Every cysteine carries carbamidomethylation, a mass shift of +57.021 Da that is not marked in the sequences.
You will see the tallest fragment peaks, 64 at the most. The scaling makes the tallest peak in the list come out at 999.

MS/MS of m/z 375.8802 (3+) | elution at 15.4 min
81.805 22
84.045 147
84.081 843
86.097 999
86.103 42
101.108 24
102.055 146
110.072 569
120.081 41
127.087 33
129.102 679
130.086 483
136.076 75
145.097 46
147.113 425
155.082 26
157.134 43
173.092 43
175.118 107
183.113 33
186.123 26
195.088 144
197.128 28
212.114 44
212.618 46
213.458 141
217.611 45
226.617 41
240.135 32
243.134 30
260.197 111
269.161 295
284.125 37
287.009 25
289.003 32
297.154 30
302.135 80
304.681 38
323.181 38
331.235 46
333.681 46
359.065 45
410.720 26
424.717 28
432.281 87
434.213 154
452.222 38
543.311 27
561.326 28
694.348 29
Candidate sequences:
- HGKEIETAIK [99%]
PTMs: none
Error: -0.2 ppm
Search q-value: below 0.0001
Protein's organism: Dreissena polymorpha
Residues whose order the peaks leave open: H1-G2
Peaks accounted for: 147.113 is y1, 260.197 is y2, 331.235 is y3, 432.281 is y4, 561.326 is y5, 195.088 is b2, 323.181 is b3, 452.222 is b4, 226.617 is b4++, 694.348 is b6, 129.102 is y1-H2O, 130.086 is y1-NH3, 543.311 is y5-H2O, 434.213 is b4-H2O, 217.611 is b4-H2O++, 424.717 is b8-H2O++, 145.097 is int(TA-CO), 155.082 is int(TA-H2O), 173.092 is int(TA), 186.123 is int(GK), 243.134 is int(EI), 284.125 is int(ETA-H2O), 302.135 is int(ETA), 84.045 is E-H2O immonium, 84.081 is K-NH3 immonium, 86.097 is L/I immonium, 101.108 is K immonium, 102.055 is E immonium, 110.072 is H immonium

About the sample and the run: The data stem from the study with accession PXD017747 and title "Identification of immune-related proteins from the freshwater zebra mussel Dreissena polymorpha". The sample is from Dreissena polymorpha. Protein digestion was performed with trypsin. The instrument in this experiment was Q Exactive HF.